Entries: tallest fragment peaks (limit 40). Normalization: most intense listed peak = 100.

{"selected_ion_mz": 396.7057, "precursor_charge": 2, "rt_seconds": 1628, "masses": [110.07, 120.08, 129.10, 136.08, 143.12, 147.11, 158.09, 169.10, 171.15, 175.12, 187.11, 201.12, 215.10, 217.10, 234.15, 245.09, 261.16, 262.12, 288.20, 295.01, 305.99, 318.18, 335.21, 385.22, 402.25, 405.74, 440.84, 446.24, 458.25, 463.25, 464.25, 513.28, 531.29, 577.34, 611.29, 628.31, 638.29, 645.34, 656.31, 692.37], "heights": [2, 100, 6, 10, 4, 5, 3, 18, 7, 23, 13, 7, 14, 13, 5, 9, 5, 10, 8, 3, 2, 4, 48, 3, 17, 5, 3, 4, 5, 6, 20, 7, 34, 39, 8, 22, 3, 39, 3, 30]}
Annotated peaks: 175.12 is y1 | 288.20 is y2 | 402.25 is y3 | 531.29 is y4 | 645.34 is y5 | 262.12 is b2 | 158.09 is y1-17 | 385.22 is y3-17 | 513.28 is y4-18 | 628.31 is y5-17 | 245.09 is b2-17 | 120.08 is immonium F
Peptide candidates:
- FNENLR [confident]
Modified residues: none; Formula: C34H53N11O11; Calculated monoisotopic mass: 791.3926 Da; Mass error: +5.4 ppm; Intensity explained: 49%; Backbone bonds with an ion: 5 of 5; Stretches of unproven order: none

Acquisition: Sample from Homo sapiens. For digestion, trypsin was used. MS/MS fragmentation: HCD.